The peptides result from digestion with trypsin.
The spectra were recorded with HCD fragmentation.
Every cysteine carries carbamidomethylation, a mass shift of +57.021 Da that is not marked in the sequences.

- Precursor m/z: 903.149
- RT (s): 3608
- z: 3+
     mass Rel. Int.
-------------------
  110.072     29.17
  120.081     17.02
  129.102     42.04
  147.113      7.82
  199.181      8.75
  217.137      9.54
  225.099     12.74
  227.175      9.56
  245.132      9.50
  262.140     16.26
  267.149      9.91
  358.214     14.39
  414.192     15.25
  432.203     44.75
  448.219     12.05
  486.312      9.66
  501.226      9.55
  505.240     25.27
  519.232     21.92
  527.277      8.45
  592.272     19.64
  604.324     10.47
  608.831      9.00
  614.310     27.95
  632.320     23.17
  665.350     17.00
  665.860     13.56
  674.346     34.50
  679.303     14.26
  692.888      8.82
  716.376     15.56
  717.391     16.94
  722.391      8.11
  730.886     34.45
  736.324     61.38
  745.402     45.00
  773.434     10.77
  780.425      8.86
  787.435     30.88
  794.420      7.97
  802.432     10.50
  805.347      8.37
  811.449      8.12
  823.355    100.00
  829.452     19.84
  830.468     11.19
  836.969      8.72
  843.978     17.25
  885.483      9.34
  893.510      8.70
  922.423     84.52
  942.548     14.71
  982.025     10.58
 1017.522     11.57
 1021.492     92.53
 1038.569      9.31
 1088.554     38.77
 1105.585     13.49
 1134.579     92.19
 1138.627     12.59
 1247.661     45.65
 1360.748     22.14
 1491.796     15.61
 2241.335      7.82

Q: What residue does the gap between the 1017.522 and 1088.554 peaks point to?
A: Observed 71.032, residue mass 71.037, matched to alanine (A).

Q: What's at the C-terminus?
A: Residue: lysine (K).

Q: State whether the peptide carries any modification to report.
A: Modifications to report: none.

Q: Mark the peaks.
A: y1 +K (147.11), y2 +D (262.14), y3 +W (448.22), y4 +G (505.24), y5 +S (592.27), y6 +S (679.30), y7 +G (736.32), y8 +S (823.36), y9 +V (922.42), y10 +V (1021.49), y11 +I (1134.58), y12 +I (1247.66), y13 +L (1360.75), y14 +M (1491.80), y19++ (982.03), y20++ +L (1038.57), y22++ +SL (1138.63), b3 +FFH (432.20), b4 +S (519.23), b5 +L (632.32), b6 +L (745.40), b7 +G (802.43), b9 +TN (1017.52), b10 +A (1088.55), b11++ +K (608.83), b12++ +M (674.35), b13++ +L (730.89), b14++ +I (787.44), b15++ +I (843.98), b16++ +V (893.51), y1-H2O (129.10), y8-H2O (805.35), y16-H2O++ (836.97), b3-H2O (414.19), b4-H2O (501.23), b5-H2O (614.31), b12-H2O++ (665.35), a2 (267.15), a5 (604.32), int. LL-CO (199.18), int. ML-CO (217.14), int. HS (225.10), int. LL (227.18), int. ML (245.13), int. MLI (358.21), int. KMLI (486.31), H immonium (110.07), F immonium (120.08)

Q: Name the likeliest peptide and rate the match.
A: FFHSLLGTNAKMLIIVVSGSSGWDK (prob. 99%)

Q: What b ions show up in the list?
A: b3, b4, b5, b6, b7, b9, b10, b11, b12, b13, b14, b15 and b16.